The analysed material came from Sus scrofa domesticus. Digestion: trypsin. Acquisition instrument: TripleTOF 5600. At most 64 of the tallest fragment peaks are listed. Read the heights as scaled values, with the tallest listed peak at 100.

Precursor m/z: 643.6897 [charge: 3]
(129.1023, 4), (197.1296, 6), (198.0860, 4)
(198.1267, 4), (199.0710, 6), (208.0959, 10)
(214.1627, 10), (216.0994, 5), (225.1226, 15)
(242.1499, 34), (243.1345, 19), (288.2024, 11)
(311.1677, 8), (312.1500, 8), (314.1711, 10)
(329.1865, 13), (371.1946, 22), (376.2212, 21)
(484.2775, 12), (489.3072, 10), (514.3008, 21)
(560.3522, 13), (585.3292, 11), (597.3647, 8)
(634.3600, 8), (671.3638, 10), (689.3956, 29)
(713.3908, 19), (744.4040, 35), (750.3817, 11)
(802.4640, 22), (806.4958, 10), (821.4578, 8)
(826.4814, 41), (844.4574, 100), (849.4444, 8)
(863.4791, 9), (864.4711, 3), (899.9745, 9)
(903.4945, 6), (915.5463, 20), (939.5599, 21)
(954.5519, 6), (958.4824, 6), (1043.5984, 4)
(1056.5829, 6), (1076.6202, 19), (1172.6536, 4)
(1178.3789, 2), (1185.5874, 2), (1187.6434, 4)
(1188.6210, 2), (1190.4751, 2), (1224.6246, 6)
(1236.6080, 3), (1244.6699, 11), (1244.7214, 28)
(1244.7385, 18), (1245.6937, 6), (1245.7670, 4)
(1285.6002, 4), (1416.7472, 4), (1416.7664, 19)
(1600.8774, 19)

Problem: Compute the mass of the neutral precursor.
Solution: Take the m/z, subtract 1.00728, multiply what remains by 3, and you get 1928.047 Da.

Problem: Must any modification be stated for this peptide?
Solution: Negative.

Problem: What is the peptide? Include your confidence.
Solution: LQSLAGDPAHLLQAPEIR [99%]

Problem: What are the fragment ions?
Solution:
| m/z | ion |
|---|---|
| 198.0860 | internal QS-H2O |
| 216.0994 | internal QS |
| 225.1226 | b2-NH3 |
| 242.1499 | b2 |
| 243.1345 | internal EI |
| 288.2024 | y2 |
| 311.1677 | b3-H2O |
| 312.1500 | b3-NH3 |
| 329.1865 | b3 |
| 514.3008 | y4 |
| 585.3292 | y5 |
| 671.3638 | y12-H2O²⁺ |
| 713.3908 | y6 |
| 744.4040 | y14²⁺ |
| 826.4814 | y7 |
| 844.4574 | y16²⁺ |
| 899.9745 | y17-NH3²⁺ |
| 939.5599 | y8 |
| 1076.6202 | y9 |
| 1244.7214 | y11 |
| 1416.7664 | y13 |
| 1600.8774 | y15 |

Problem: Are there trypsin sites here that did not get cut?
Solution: None were missed.

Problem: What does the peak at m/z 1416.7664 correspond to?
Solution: Peak m/z 1416.7664 -> y13: the last 13 residues (GDPAHLLQAPEIR), charge 1+.

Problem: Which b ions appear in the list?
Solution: b2 and b3.